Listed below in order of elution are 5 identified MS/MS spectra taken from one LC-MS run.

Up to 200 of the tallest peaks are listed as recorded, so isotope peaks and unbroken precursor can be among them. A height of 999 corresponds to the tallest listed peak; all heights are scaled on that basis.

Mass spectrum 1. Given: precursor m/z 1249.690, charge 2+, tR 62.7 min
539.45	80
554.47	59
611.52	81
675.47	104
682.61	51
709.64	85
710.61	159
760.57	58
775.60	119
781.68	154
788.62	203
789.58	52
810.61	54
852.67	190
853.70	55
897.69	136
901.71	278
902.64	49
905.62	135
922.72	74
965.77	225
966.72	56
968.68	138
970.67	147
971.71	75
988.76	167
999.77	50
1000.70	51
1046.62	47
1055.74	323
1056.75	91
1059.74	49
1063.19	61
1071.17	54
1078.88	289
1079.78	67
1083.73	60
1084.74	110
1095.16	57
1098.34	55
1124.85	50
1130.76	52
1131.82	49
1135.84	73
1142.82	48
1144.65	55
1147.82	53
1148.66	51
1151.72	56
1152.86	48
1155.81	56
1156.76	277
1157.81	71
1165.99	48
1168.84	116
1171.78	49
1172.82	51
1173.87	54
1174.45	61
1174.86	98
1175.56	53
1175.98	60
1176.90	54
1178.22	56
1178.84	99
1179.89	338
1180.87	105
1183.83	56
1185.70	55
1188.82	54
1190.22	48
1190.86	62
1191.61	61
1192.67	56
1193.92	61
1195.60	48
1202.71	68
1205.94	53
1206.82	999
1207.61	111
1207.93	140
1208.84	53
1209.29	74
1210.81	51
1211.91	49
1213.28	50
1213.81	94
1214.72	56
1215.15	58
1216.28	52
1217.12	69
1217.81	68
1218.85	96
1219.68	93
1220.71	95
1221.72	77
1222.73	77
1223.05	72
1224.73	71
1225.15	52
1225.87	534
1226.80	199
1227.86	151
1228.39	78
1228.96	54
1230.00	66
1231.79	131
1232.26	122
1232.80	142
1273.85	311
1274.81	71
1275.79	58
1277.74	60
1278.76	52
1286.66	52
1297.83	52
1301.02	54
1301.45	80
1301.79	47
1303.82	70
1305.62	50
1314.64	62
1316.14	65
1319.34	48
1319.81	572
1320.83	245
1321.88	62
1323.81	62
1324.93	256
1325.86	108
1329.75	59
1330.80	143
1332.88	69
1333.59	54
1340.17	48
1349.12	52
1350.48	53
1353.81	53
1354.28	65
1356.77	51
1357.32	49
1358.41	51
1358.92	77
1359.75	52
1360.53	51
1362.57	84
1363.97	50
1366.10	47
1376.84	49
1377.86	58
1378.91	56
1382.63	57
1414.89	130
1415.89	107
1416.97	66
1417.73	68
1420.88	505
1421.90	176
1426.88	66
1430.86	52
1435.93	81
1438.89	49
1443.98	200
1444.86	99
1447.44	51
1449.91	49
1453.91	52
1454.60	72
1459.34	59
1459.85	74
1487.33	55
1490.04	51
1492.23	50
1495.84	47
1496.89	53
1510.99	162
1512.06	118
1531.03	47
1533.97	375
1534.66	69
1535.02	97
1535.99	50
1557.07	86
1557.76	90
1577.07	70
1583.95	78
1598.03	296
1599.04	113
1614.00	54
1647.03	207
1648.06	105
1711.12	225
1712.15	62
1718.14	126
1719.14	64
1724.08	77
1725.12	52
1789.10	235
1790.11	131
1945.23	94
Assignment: (tmt)-QPVGVAAIITPWNFPSAMITR
Match confidence: 98%
Monoisotopic mass: 2497.3718 Da
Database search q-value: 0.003
Measured neutral mass: 2497.365 Da
Fragment assignments: 554.47 is b3, 611.52 is b4, 682.61 is a5, 710.61 is b5, 775.60 is y7, 781.68 is b6, 852.67 is b7, 853.70 is b7 iso1, 905.62 is y8-NH3, 922.72 is y8, 965.77 is b8, 966.72 is b8 iso1, 1078.88 is b9, 1079.78 is b9 iso1, 1179.89 is b10, 1180.87 is b10 iso1, 1222.73 is y10, 1319.81 is y11, 1320.83 is y11 iso1, 1420.88 is y12, 1421.90 is y12 iso1, 1533.97 is y13, 1577.07 is b13, 1647.03 is y14, 1648.06 is y14 iso1, 1718.14 is y15, 1719.14 is y15 iso1, 1724.08 is b14, 1725.12 is b14 iso1, 1789.10 is y16, 1790.11 is y16 iso1, 1945.23 is y18

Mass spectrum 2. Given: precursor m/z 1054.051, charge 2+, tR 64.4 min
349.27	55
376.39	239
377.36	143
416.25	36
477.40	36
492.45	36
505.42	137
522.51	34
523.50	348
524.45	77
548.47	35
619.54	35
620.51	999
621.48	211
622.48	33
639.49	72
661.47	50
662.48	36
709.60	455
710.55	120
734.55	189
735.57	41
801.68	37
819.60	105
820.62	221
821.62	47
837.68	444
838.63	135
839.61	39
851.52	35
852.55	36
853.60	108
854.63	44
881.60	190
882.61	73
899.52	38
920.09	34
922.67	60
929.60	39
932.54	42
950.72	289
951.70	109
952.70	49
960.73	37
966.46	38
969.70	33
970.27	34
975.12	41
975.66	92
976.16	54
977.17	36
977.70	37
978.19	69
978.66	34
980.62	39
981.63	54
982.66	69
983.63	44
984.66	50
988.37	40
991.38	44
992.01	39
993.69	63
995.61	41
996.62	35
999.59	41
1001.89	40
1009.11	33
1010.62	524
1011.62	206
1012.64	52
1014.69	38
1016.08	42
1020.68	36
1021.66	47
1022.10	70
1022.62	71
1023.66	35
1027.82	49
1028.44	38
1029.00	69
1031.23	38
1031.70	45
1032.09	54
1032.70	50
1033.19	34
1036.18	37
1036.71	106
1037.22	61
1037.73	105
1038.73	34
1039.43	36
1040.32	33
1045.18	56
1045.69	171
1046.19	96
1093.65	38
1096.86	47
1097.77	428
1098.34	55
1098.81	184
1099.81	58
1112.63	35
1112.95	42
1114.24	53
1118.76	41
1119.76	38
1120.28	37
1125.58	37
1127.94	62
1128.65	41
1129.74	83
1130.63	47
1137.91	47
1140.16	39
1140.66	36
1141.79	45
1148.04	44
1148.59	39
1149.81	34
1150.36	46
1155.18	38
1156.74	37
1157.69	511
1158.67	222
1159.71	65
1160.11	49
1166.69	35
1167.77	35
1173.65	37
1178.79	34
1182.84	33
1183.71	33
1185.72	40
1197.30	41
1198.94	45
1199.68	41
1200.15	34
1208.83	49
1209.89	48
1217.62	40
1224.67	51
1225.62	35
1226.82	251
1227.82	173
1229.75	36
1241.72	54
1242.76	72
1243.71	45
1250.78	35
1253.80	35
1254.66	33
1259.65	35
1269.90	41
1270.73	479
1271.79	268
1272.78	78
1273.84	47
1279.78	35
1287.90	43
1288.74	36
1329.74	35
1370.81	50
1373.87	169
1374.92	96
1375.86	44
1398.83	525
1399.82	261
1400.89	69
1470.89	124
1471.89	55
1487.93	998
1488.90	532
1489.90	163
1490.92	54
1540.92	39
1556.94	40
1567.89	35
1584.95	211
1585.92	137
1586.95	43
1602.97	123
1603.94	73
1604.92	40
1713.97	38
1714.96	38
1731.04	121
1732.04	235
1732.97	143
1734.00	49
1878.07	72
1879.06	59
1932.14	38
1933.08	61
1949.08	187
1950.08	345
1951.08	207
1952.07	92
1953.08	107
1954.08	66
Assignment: (tmt)-FQDNFEFIQWFK(tmt)
Match confidence: 99%
Monoisotopic mass: 2106.0980 Da
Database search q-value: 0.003
Measured neutral mass: 2106.087 Da
Fragment assignments: 376.39 is y1, 377.36 is b1, 477.40 is a2, 505.42 is b2, 523.50 is y2, 524.45 is y2 iso1, 620.51 is b3, 621.48 is b3 iso1, 709.60 is y3, 710.55 is y3 iso1, 734.55 is b4, 735.57 is b4 iso1, 819.60 is y4-H2O, 820.62 is y4-NH3, 821.62 is y4-NH3 iso1, 837.68 is y4, 838.63 is y4 iso1, 853.60 is a5, 881.60 is b5, 882.61 is b5 iso1, 950.72 is y5, 951.70 is y5 iso1, 993.69 is b6-NH3, 1010.62 is b6, 1011.62 is b6 iso1, 1097.77 is y6, 1129.74 is a7, 1140.66 is b7-NH3, 1157.69 is b7, 1158.67 is b7 iso1, 1208.83 is y7-H2O, 1226.82 is y7, 1227.82 is y7 iso1, 1253.80 is b8-NH3, 1254.66 is b8-NH3 iso1, 1270.73 is b8, 1271.79 is b8 iso1, 1373.87 is y8, 1374.92 is y8 iso1, 1398.83 is b9, 1399.82 is b9 iso1, 1470.89 is y9-NH3, 1471.89 is y9-NH3 iso1, 1487.93 is y9, 1488.90 is y9 iso1, 1567.89 is b10-NH3, 1584.95 is b10, 1602.97 is y10, 1603.94 is y10 iso1, 1731.04 is y11, 1732.04 is b11, 1732.97 is b11 iso1

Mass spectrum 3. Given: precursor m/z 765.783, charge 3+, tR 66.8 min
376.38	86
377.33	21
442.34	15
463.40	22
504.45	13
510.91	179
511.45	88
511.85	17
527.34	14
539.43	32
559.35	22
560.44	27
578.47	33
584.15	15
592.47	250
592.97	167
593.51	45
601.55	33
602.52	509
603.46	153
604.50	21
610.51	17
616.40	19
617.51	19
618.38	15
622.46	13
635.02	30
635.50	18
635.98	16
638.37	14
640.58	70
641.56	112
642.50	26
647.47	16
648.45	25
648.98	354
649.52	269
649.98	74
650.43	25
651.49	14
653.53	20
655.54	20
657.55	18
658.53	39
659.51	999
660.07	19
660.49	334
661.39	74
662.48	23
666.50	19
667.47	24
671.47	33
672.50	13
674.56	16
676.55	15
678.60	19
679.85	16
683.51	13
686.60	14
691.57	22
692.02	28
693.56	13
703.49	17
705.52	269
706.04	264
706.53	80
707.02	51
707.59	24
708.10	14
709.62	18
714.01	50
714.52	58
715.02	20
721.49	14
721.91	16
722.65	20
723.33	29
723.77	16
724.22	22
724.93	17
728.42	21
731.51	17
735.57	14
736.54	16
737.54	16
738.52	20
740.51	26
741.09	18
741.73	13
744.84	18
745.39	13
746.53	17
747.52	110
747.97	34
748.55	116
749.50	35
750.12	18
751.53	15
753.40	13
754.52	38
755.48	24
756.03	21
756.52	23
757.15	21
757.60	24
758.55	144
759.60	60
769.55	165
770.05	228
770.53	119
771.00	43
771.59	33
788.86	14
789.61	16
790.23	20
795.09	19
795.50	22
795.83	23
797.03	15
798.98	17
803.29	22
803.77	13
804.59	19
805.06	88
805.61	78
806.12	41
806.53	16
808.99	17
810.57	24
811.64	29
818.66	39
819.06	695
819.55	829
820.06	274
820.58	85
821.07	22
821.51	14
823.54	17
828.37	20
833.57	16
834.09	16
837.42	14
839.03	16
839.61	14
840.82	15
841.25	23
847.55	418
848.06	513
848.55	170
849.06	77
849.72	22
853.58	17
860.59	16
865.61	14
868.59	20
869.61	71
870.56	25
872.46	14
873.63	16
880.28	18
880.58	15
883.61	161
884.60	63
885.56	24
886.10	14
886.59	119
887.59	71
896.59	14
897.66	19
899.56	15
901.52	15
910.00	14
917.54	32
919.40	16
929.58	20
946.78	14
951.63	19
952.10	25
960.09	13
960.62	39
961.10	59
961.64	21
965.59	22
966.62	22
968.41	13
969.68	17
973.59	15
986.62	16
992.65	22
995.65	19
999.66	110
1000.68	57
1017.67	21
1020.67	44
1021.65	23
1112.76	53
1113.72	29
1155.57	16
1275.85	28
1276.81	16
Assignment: (tmt)-EAIGAVIHYLLQVGPEK(tmt)
Match confidence: 99%
Monoisotopic mass: 2294.3404 Da
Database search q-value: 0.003
Measured neutral mass: 2294.327 Da
Fragment assignments: 376.38 is y1, 377.33 is y1 iso1, 510.91 is b8++, 592.47 is b9++, 602.52 is y3, 603.46 is y3 iso1, 648.98 is b10++, 659.51 is y4, 671.47 is b5, 672.50 is b5 iso1, 705.52 is b11++, 740.51 is y5-H2O, 758.55 is y5, 759.60 is y5 iso1, 769.55 is b12++, 819.06 is b13++, 847.55 is b14++, 883.61 is b7, 884.60 is b7 iso1, 886.59 is y6, 887.59 is y6 iso1, 999.66 is y7, 1000.68 is y7 iso1, 1020.67 is b8, 1021.65 is b8 iso1, 1112.76 is y8, 1113.72 is y8 iso1, 1275.85 is y9, 1276.81 is y9 iso1

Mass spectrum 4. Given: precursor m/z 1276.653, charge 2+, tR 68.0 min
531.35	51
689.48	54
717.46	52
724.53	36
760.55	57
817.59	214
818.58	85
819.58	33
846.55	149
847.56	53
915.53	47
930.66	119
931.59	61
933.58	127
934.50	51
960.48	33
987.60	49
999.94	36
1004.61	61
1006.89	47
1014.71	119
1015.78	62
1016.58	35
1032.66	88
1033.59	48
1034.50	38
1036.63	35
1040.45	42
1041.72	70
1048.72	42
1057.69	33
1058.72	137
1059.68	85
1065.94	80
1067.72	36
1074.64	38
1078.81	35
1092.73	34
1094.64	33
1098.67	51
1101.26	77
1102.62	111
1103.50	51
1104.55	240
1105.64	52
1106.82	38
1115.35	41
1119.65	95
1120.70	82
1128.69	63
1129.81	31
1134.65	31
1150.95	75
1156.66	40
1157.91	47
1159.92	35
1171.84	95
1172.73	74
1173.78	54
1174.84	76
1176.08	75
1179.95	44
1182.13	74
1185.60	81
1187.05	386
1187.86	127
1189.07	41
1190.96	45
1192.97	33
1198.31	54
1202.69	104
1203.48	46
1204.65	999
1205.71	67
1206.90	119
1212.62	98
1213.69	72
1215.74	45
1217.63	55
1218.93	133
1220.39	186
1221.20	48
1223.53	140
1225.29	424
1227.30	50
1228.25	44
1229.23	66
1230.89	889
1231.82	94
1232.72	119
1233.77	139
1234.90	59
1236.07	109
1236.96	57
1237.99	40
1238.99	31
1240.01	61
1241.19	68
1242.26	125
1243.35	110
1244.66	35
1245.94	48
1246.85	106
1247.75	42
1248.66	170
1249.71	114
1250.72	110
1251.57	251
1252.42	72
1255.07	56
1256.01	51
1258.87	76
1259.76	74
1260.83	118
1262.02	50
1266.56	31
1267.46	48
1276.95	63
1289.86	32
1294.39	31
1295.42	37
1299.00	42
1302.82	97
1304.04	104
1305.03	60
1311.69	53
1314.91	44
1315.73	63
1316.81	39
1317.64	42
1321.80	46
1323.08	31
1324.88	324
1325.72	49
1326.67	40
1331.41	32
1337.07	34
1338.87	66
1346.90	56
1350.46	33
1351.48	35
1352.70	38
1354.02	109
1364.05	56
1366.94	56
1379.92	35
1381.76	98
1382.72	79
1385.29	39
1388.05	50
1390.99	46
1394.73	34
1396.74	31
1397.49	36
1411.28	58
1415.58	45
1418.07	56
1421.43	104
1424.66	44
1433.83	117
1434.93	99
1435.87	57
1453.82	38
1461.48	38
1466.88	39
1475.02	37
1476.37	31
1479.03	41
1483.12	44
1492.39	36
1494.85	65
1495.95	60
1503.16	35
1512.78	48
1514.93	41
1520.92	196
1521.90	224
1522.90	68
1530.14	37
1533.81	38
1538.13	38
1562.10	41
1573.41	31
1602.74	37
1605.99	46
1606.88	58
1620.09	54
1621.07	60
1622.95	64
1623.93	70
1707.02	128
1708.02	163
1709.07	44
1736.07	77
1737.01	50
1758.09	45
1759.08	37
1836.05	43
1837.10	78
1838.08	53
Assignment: (tmt)-EATWESVSMMLQLGGTVIGSAR
Match confidence: 90%
Monoisotopic mass: 2551.2977 Da
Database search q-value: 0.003
Measured neutral mass: 2551.291 Da
Fragment assignments: 531.35 is b3, 689.48 is a4, 717.46 is b4, 760.55 is y8, 817.59 is y9, 846.55 is b5, 847.56 is b5 iso1, 915.53 is b6-H2O, 930.66 is y10, 931.59 is y10 iso1, 933.58 is b6, 934.50 is b6 iso1, 1004.61 is a7, 1014.71 is b7-H2O, 1015.78 is b7-H2O iso1, 1032.66 is b7, 1033.59 is b7 iso1, 1041.72 is y11-NH3, 1058.72 is y11, 1059.68 is y11 iso1, 1119.65 is b8, 1120.70 is b8 iso1, 1171.84 is y12, 1172.73 is y12 iso1, 1232.72 is b9-H2O, 1250.72 is b9, 1302.82 is y13, 1381.76 is b10, 1382.72 is b10 iso1, 1433.83 is y14, 1434.93 is y14 iso1, 1494.85 is b11, 1495.95 is b11 iso1, 1520.92 is y15, 1521.90 is y15 iso1, 1622.95 is b12, 1623.93 is b12 iso1, 1707.02 is y17, 1708.02 is a13, 1736.07 is b13, 1737.01 is b13 iso1, 1836.05 is y18

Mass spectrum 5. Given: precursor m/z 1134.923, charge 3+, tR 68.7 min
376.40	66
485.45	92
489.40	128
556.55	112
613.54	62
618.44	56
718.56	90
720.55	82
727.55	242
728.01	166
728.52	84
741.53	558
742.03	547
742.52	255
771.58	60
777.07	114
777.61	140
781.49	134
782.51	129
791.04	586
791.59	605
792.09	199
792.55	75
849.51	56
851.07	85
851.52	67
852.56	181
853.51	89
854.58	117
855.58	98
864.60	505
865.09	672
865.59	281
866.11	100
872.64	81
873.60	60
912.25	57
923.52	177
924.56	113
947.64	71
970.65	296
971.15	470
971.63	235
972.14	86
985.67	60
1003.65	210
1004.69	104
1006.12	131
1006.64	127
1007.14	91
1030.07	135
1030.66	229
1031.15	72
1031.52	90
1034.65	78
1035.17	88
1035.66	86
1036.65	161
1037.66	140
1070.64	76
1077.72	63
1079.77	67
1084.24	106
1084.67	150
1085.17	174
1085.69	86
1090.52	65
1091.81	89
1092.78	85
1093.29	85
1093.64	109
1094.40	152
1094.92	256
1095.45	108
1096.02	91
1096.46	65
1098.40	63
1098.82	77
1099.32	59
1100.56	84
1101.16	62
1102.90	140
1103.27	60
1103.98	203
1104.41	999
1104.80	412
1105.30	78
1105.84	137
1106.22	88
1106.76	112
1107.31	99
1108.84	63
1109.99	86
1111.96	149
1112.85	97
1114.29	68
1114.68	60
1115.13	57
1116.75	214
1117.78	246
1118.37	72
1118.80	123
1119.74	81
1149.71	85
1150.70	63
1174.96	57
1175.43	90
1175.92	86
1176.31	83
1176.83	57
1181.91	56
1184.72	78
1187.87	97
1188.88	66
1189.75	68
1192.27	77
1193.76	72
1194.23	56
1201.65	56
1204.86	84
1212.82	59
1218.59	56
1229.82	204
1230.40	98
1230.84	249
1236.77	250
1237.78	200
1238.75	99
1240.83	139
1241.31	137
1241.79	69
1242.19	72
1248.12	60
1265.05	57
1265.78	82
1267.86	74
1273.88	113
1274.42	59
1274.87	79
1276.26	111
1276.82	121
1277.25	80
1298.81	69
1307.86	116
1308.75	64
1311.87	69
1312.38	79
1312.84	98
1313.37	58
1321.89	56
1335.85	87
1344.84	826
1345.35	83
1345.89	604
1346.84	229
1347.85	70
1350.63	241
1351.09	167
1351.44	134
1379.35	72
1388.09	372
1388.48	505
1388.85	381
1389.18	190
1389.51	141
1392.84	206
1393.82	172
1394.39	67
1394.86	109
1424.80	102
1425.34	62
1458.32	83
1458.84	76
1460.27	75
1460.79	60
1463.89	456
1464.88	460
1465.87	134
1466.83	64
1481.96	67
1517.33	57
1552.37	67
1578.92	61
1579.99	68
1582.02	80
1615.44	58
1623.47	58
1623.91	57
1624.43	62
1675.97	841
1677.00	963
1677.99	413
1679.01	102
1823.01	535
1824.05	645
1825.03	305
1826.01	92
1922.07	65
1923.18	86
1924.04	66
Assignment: (tmt)-AALAGGTTMILDHVFPDAGVSLLAAYEQWR
Match confidence: 99%
Monoisotopic mass: 3401.7645 Da
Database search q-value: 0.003
Measured neutral mass: 3401.747 Da
Fragment assignments: 485.45 is b3, 489.40 is y3, 613.54 is b5, 618.44 is y4, 741.53 is b13++, 771.58 is b7, 781.49 is y5, 791.04 is b14++, 852.56 is y6, 853.51 is y6 iso1, 854.58 is b8-H2O, 864.60 is b15++, 872.64 is b8, 923.52 is y7, 924.56 is y7 iso1, 970.65 is b17++, 985.67 is b9-H2O, 1003.65 is b9, 1004.69 is b9 iso1, 1006.12 is b18++, 1030.07 is y18++, 1034.65 is b19++, 1036.65 is y8, 1084.24 is b20++, 1116.75 is b10, 1149.71 is y9, 1150.70 is y9 iso1, 1229.82 is b11, 1236.77 is y10, 1237.78 is y10 iso1, 1240.83 is b23++, 1276.26 is b24++, 1311.87 is b25++, 1335.85 is y11, 1344.84 is b12, 1392.84 is y12, 1393.82 is y12 iso1, 1463.89 is y13, 1481.96 is b13, 1578.92 is y14, 1579.99 is y14 iso1, 1675.97 is y15, 1677.00 is y15 iso1, 1823.01 is y16, 1824.05 is y16 iso1

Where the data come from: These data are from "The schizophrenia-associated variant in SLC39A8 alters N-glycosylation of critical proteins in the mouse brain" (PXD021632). organism=Mus musculus. Sample details: material: cerebral cortex; time: adult; extract: N-glycopeptides (HILIC and multi-lectin enrichment, PNGase F deglycosylated); fraction: 15. Digestion of the proteins employed trypsin. Mass spectrometer Orbitrap Fusion Lumos, fragmentation CID. Low-resolution MS/MS; allow 0.5 m/z on fragment masses.